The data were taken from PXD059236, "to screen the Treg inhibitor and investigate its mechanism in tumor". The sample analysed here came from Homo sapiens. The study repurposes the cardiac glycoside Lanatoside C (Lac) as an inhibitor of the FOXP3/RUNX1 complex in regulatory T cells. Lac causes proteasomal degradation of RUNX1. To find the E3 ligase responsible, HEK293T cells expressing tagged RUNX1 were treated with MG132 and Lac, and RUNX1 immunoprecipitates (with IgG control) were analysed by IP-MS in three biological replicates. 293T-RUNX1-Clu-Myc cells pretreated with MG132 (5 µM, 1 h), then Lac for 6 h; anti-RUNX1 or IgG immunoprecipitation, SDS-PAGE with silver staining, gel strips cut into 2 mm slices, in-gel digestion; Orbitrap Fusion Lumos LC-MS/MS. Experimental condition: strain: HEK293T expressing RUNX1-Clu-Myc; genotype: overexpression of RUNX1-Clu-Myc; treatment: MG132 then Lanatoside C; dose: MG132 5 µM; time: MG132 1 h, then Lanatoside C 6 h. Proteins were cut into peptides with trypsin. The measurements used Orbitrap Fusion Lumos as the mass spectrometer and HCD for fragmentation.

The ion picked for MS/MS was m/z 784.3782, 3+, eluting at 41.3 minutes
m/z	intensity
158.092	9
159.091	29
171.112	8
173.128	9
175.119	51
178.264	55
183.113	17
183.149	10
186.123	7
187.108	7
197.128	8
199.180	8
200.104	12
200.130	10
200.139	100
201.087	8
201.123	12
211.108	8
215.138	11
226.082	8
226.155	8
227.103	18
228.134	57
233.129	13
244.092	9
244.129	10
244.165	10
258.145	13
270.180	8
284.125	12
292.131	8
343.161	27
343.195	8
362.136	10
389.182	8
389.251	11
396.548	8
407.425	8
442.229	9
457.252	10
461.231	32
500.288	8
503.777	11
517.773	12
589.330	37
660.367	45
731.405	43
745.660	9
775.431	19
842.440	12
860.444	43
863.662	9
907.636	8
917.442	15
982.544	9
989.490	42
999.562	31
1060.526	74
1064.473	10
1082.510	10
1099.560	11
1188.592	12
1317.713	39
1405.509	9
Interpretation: NLDVM[Oxidation]KEAM[Oxidation]VQAEEAAAEITR (99%)
Mods: oxidation on M5 and oxidation on M9; Monoisotopic mass: 2350.1145 Da; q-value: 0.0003; Protein: Nucleolar protein 56 (NOP56, O00567); Organism: Homo sapiens; Residues the ladder does not order: N1-L2, M5-A8, A17-E18, I19-T20
Labelled peaks: a2 at 200.14 | y10 at 1060.53 | b2 at 228.13 | y1 at 175.12 | y6 at 660.37 | y7 at 731.41 | y8 at 860.44 | y9 at 989.49 | y5 at 589.33 | b3 at 343.16 | b8 at 917.44 | KE internal at 258.15 | y11 at 1188.59 | QA internal at 200.10 | y8-H2O at 842.44 | IT internal at 215.14 | y3 at 389.25 | b9 at 1064.47 | DVM[Oxidation] internal at 362.14 | b4 at 442.23 | y1-NH3 at 158.09 | y4-H2O at 500.29 | b2-NH3 at 211.11 | EA internal at 201.09 | IT-H2O internal at 197.13 | y3-H2O^2+ at 186.12